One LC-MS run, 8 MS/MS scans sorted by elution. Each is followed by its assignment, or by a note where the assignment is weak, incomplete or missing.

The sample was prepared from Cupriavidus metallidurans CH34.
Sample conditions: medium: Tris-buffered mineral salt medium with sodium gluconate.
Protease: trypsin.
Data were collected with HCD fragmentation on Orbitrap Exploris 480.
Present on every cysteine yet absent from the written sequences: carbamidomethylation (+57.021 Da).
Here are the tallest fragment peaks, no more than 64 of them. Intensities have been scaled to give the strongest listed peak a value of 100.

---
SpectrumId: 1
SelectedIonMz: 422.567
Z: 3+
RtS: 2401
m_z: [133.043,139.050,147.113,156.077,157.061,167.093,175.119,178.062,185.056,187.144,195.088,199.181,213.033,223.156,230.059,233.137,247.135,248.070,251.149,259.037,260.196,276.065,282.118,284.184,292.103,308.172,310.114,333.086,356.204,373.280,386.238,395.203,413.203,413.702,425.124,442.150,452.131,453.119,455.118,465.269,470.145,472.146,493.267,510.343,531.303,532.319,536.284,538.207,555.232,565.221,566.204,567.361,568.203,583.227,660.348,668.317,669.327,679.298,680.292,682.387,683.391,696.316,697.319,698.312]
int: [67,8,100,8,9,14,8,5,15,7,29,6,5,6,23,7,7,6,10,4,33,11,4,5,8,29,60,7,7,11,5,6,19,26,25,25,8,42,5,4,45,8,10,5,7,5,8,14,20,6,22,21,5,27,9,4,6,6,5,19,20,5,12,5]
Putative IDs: {"RAQHLEWLGR": "90%"}
PTMs: none | Molecular formula: C56H88N20O14 | Share of listed intensity explained: 5% | Taxon: Cupriavidus metallidurans | Measured neutral mass: 1264.679 Da
Fragment annotation: 175.12 y1, 247.14 b4²⁺, 356.20 b3, 465.27 a4, 493.27 b4, 531.30 y4, 660.35 y5

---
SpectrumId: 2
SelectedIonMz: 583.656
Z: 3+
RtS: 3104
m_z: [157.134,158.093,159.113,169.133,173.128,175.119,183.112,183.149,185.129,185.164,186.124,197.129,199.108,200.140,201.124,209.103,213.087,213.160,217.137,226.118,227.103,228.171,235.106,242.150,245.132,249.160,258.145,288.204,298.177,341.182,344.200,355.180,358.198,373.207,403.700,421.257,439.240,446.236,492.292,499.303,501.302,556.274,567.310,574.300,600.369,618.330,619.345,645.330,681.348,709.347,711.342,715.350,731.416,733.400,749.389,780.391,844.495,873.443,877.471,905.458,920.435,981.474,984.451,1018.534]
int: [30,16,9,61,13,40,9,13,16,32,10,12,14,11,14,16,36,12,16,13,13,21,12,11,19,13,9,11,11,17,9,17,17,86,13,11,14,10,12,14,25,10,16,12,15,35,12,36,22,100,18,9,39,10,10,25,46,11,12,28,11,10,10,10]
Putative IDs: {"VLAHAGCPVIMVKPEK": "99%"}
PTMs: only the fixed ones | Molecular formula: C78H133N21O20S2 | Share of listed intensity explained: 41% | Taxon: Cupriavidus metallidurans | Measured neutral mass: 1747.946 Da
Fragment annotation: 185.16 a2, 213.16 b2, 242.15 y4-H2O²⁺, 258.15 y2-H2O, 344.20 VIM internal, 355.18 b7²⁺, 373.21 y3, 403.70 b8²⁺, 421.26 b4, 492.29 b5, 501.30 y4, 600.37 y5, 681.35 a7, 709.35 b7, 731.42 y6, 733.40 y13²⁺, 844.50 y7, 877.47 a9, 905.46 b9, 1018.53 b10

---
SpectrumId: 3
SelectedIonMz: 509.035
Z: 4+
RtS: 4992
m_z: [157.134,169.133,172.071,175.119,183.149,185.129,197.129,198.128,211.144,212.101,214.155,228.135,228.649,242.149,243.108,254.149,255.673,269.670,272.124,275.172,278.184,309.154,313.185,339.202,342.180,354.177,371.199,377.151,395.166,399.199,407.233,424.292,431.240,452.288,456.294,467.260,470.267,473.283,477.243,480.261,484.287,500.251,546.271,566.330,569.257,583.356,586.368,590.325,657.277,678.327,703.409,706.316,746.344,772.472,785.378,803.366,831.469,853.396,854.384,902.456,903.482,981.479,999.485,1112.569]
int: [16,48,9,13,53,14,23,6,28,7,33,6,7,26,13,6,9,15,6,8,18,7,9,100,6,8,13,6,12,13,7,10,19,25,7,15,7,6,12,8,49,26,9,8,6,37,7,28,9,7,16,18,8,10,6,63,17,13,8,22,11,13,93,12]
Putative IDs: {"LKGNAVPIQIPVGAEDHFK": "90%"}
PTMs: none | Molecular formula: C93H149N25O26 | Share of listed intensity explained: 45% | Taxon: Cupriavidus metallidurans | Measured neutral mass: 2032.111 Da
Fragment annotation: 228.14 VGA internal, 243.11 GNA internal, 254.15 PVG internal, 339.20 PIQ internal, 431.24 y3, 452.29 PIQI internal, 456.29 a5, 467.26 b5-NH3, 484.29 b5, 500.25 y9²⁺, 546.27 y4, 566.33 b6-NH3, 569.26 PVGAED internal, 583.36 b6, 746.34 y6, 803.37 y7, 981.48 y9-H2O, 999.49 y9, 1112.57 y10

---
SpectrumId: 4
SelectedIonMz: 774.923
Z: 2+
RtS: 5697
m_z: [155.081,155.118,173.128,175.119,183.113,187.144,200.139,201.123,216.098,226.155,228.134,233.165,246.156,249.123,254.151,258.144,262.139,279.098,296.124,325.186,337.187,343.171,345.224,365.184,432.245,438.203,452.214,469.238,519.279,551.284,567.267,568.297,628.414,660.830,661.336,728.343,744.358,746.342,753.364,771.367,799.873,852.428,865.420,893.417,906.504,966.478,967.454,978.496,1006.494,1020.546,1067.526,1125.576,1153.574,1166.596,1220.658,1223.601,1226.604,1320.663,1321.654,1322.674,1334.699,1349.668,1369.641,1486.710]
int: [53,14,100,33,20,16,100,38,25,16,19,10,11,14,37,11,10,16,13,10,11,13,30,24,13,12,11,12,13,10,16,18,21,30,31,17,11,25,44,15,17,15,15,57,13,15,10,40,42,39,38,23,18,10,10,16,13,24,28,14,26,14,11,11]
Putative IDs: {"LTGGSINYDGLLVAR": "99%"}
PTMs: none | Molecular formula: C68H113N19O22 | Share of listed intensity explained: 16% | Taxon: Cupriavidus metallidurans | Measured neutral mass: 1547.831 Da
Fragment annotation: 175.12 y1, 187.14 a2, 246.16 y2, 254.15 b3-H2O, 345.22 y3, 628.41 y6, 906.50 y8, 1020.55 y9, 1220.66 y11, 1334.70 y13
Probably mixed in: NLPGVTNVSVAMSMK (2+, m/z 774.40): 228.13 b2, 325.19 b3, 365.18 y3, 753.36 y7, 852.43 y8, 966.48 y9, 1067.53 y10, 1166.60 y11, 1320.66 y13

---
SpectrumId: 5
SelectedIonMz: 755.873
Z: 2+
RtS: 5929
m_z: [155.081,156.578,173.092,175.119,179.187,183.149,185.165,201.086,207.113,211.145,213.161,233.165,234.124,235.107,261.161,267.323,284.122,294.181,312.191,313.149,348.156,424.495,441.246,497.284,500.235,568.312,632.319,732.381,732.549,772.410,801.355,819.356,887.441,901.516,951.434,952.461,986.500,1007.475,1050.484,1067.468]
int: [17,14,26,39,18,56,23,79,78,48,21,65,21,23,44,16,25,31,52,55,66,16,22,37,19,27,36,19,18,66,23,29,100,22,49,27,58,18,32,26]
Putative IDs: {"EAFLVDGFAPM[+15.9949]AAR": "90%"}
PTMs: oxidation on M11 | Molecular formula: C68H103N17O20S | Share of listed intensity explained: 40% | Taxon: Cupriavidus metallidurans | Measured neutral mass: 1509.731 Da
Fragment annotation: 173.09 a2, 175.12 y1, 201.09 b2, 348.16 b3, 497.28 y5-CH4SO, 632.32 y6, 772.41 y8-CH4SO, 887.44 y9-CH4SO, 951.43 y9, 986.50 y10-CH4SO, 1050.48 y10

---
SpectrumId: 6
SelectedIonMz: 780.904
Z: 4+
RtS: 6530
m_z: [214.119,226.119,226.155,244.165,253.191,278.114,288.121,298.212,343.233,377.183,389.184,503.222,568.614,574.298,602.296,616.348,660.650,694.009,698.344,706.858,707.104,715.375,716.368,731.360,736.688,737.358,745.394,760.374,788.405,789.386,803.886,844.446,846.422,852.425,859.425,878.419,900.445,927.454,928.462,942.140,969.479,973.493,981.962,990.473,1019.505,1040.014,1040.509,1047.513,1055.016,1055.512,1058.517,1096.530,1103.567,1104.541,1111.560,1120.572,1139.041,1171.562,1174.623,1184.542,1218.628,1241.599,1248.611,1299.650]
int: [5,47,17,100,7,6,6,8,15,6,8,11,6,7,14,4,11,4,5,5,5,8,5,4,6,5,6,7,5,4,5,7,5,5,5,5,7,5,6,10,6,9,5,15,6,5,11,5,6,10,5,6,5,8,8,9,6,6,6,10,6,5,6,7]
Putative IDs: {"IALPQYNVIATHGAAHSQQFEVECIVPK": "99%"}
PTMs: only the fixed ones | Molecular formula: C140H218N38O41S | Share of listed intensity explained: 48% | Taxon: Cupriavidus metallidurans | Measured neutral mass: 3119.587 Da
Fragment annotation: 226.16 y2-H2O, 244.17 y2, 298.21 b3, 343.23 y3, 377.18 YNV internal, 389.18 PQY internal, 503.22 PQYN internal, 602.30 PQYNV internal, 616.35 y5, 715.38 PQYNVI internal, 745.39 y6, 844.45 y7, 900.45 y16²⁺, 928.46 b18-NH3²⁺, 973.49 y8, 1019.51 y18²⁺, 1055.02 y19²⁺, 1055.51 y19²⁺ iso1, 1111.56 y20²⁺, 1120.57 y9, 1248.61 y10, 1299.65 y23²⁺

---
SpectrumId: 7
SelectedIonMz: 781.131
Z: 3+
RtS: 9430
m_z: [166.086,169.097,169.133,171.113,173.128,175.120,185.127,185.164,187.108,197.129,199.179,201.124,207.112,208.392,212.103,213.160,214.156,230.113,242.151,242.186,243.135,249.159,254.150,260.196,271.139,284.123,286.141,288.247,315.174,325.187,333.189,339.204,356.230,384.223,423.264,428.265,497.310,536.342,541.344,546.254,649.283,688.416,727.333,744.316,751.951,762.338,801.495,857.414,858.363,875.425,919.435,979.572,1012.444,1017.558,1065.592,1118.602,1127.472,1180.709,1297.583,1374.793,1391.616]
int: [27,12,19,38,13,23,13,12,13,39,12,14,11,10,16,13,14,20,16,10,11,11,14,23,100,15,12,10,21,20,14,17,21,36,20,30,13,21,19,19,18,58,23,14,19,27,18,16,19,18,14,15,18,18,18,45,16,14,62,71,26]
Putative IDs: {"AAQIIAGTIKPVLSEALELYLK": "90%"}
PTMs: none | Molecular formula: C109H185N25O31 | Share of listed intensity explained: 31% | Taxon: Cupriavidus metallidurans | Measured neutral mass: 2340.371 Da
Fragment annotation: 212.10 AGT-H2O internal, 230.11 AGT internal, 242.15 IAG internal, 242.19 y2-H2O, 260.20 y2, 271.14 b3, 356.23 a4, 384.22 b4, 423.26 y3, 497.31 b5, 536.34 y4, 751.95 y13²⁺, 979.57 y18²⁺, 1065.59 y9, 1374.79 y12

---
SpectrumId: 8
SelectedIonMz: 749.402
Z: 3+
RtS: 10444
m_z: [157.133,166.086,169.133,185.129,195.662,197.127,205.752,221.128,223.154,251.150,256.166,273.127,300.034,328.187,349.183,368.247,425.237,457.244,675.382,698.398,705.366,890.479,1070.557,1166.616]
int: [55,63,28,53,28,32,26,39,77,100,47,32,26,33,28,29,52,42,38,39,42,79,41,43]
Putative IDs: {"HIPVLDSQFQVIDIVQTFF": "60%"}
Measured neutral mass: 2245.184 Da
Fragment annotation: 166.09 y1, 223.15 a2, 251.15 b2, 328.19 VLD internal, 425.24 PVLD internal, 675.38 b6, 890.48 b8